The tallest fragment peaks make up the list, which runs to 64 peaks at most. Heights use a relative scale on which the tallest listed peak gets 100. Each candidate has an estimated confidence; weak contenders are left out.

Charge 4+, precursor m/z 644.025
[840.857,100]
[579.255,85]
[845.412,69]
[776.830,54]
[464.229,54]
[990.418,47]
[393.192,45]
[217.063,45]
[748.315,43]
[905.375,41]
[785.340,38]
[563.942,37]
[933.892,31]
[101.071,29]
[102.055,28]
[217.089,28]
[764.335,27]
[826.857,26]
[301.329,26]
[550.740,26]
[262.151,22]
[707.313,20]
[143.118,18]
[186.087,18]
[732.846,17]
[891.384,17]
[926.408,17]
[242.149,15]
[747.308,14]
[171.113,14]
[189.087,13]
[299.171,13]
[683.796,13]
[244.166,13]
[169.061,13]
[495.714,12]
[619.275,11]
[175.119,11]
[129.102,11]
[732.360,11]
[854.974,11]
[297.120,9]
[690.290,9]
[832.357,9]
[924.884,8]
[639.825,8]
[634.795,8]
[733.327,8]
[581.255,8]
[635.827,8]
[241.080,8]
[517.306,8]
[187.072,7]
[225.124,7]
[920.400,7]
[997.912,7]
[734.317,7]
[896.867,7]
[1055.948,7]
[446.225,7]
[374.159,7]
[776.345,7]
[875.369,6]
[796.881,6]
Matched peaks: 840.86 [b_14++]; 579.26 [y_5]; 776.83 [b_13++]; 464.23 [y_4]; 393.19 [y_3]; 748.32 [b_12++]; 905.38 [b_15++]; 933.89 [b_16++]; 101.07 [immonium Q]; 102.06 [immonium E]; 764.34 [y_7]; 262.15 [y_2]; 707.31 [y_6]; 186.09 [GQ internal]; 747.31 [y_7-NH3]; 189.09 [a_2]; 683.80 [b_11++]; 169.06 [EG-H2O internal]; 619.28 [b_10++]; 175.12 [y_1]; 690.29 [y_6-NH3]; 924.88 [b_16-H2O++]; 187.07 [EG internal]; 997.91 [b_17++]; 896.87 [b_15-NH3++]; 374.16 [y_7-NH3++]; 875.37 [y_8-H2O]
Candidate sequences:
* SEESFRSREEEEGQEGQDAMSR - firm
Molecular formula: C100H157N33O45S | Calculated monoisotopic mass: 2572.0732 Da | Explained intensity: 54% | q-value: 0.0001 | Source protein: Protein unc-13 homolog A (Unc13a, Q4KUS2) | Neutral mass: 2572.071 Da | Order not fixed by the main ion series: S1-E10

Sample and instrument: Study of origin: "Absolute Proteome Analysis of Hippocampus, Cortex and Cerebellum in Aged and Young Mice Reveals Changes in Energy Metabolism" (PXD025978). The sample was taken from Mus musculus. Conditions of this sample: strain: C57BL/10J; extract: SDS lysate, MED FASP LysC and trypsin digest. Enzymatic digestion was performed using trypsin. MS/MS on Q Exactive HF, fragmentation by HCD.